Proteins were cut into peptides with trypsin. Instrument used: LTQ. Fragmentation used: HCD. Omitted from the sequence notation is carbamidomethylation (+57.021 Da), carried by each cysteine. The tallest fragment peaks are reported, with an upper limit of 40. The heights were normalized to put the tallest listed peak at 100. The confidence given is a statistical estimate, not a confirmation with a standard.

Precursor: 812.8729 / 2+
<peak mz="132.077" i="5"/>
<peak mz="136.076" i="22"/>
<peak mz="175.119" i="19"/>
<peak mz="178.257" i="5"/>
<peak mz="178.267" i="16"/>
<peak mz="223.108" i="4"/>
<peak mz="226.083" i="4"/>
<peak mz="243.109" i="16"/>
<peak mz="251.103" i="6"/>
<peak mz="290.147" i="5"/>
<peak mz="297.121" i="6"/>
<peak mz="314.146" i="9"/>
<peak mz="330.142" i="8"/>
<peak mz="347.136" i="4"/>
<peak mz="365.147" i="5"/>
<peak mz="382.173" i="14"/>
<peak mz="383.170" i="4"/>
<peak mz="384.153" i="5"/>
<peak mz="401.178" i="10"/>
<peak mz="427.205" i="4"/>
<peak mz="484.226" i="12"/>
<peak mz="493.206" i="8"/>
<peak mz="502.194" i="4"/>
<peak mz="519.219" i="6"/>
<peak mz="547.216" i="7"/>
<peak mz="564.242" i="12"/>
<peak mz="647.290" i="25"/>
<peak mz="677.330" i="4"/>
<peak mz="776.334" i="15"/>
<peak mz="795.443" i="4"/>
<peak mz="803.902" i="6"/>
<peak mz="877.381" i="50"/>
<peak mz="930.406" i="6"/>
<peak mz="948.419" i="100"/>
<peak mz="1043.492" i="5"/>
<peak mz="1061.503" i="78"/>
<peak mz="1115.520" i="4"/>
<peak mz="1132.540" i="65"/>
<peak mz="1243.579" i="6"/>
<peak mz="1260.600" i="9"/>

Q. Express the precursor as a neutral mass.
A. 1623.731 Da; that is (m/z − 1.00728) times 2.

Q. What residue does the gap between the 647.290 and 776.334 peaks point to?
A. The two peaks differ by 129.044; this matches glutamate (E), residue mass 129.043.

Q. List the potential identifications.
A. YSNQALATEYGHDR
Estimated confidence: near certain
Competing matches: -

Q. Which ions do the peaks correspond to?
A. [(175.119, "y1"), (290.147, "y2"), (427.205, "y3"), (484.226, "y4"), (647.290, "y5"), (776.334, "y6"), (877.381, "y7"), (948.419, "y8"), (1061.503, "y9"), (1132.540, "y10"), (1260.600, "y11"), (251.103, "b2"), (365.147, "b3"), (493.206, "b4"), (564.242, "b5"), (677.330, "b6"), (930.406, "y8-18"), (1043.492, "y9-18"), (1115.520, "y10-17"), (1243.579, "y11-17"), (347.136, "b3-18"), (547.216, "b5-17"), (223.108, "a2"), (243.109, "NQ internal"), (314.146, "NQA internal"), (330.142, "SNQ internal"), (401.178, "SNQA internal"), (136.076, "imm Y")]

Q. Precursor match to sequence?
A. With a calculated m/z of 812.8712, the error comes to +2.2 ppm.

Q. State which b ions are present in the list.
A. b2, b3, b4, b5 and b6.